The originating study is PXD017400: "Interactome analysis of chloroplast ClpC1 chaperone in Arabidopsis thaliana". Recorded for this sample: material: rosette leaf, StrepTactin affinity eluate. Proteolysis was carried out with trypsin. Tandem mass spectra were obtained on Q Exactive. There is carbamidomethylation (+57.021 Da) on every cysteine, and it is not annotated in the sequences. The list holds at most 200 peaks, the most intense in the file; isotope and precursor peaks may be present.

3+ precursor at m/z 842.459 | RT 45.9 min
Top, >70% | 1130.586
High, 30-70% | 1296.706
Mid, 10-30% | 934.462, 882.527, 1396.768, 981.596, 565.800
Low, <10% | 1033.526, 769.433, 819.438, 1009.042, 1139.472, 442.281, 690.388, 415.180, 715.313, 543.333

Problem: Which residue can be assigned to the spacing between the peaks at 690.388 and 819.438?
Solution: Gap of 129.050 observed, consistent with residue mass 129.043 for glutamate (E).

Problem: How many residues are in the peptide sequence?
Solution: It contains 23 residues.

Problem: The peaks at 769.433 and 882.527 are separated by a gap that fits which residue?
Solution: Peak-to-peak difference 113.094; matches leucine or isoleucine (L/I), residue mass 113.084.

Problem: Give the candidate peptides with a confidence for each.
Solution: KLLDELGIVAEDVPVDEFTPLGR, 99%

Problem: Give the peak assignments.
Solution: 442.281 y4, 543.333 y5, 690.388 y6, 819.438 y7, 934.462 y8, 1033.526 y9, 1130.586 y10, 565.800 y10^2+, 769.433 b7, 882.527 b8, 981.596 b9, 1296.706 b12, 415.180 int DELG